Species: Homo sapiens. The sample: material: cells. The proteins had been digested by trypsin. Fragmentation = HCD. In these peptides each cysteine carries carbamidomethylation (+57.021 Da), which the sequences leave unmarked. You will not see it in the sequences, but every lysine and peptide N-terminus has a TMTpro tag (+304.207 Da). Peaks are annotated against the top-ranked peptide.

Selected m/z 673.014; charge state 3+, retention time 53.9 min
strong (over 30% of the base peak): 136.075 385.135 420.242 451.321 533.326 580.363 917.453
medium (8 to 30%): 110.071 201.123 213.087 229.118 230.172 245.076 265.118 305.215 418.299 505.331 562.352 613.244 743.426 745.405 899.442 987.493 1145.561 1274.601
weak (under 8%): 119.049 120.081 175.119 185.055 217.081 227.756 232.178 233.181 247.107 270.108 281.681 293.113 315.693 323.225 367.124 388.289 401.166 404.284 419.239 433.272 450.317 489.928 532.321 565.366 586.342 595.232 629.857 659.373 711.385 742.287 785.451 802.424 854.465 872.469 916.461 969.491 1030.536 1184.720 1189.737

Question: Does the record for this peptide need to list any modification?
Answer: Yes, the peptide is modified: deamidation on N4.

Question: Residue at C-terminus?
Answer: Lysine, K.

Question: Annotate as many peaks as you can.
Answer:
mz,ion
451.32,y1+
580.36,y2+
743.43,y3+
872.47,y4+
987.49,y5+
420.24,b1+
533.33,b2+
745.41,b4+
802.42,b5+
917.45,b6+
1030.54,b7+
1145.56,b8+
1274.60,b9+
562.35,y2-H2O+
281.68,y2-H2O++
854.47,y4-H2O+
969.49,y5-H2O+
899.44,b6-H2O+
505.33,a2+
201.12,internal DI-CO
213.09,internal PN[+0.9840]
217.08,internal DE-CO
229.12,internal DI
245.08,internal DE
265.12,internal EY-CO
270.11,internal PN[+0.9840]G
293.11,internal EY
385.14,internal PN[+0.9840]GD
401.17,internal N[+0.9840]GDI
613.24,internal PN[+0.9840]GDID
136.08,Y immonium
305.22,whole tag

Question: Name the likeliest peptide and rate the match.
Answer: DLPN[+0.9840]GDIDEYEK (prob. 99%)